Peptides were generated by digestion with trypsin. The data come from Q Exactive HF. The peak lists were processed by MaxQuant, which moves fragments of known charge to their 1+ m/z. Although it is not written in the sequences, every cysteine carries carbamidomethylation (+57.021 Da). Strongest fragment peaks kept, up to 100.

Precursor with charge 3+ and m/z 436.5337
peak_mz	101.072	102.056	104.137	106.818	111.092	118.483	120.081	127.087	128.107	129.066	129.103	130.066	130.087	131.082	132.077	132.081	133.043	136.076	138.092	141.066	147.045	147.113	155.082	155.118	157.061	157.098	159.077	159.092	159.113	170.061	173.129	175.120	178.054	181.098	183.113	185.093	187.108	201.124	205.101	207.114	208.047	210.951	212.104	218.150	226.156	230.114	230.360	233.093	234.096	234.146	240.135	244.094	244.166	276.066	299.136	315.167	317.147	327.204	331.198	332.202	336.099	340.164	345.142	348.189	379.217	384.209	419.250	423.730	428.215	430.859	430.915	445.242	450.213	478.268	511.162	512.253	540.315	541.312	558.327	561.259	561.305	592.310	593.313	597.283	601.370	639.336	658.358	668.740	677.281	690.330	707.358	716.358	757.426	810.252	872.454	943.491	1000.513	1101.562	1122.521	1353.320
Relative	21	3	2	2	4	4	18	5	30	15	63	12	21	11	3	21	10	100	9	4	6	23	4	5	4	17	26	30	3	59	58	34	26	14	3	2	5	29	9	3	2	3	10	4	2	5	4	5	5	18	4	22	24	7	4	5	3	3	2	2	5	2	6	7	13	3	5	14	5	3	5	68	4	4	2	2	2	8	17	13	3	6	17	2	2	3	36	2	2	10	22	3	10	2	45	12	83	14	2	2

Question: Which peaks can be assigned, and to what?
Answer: 129.10 y1-H2O, 130.09 y1-NH3, 133.04 imm C(cam), 147.11 y1, 159.09 imm W, 234.15 y2, 348.19 y3, 423.73 y7++, 428.22 y4-NH3, 430.86 p-NH3+++, 445.24 y4, 540.32 y5-H2O, 558.33 y5, 561.26 y9++

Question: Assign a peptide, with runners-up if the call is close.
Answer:
  WCDCKLPNSK | 99%

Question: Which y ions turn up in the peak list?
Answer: y1, y2, y3, y4, y5, y7 and y9.

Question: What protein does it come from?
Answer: TAR DNA-binding protein 43 (Tardbp, Q921F2), residues 172 to 181.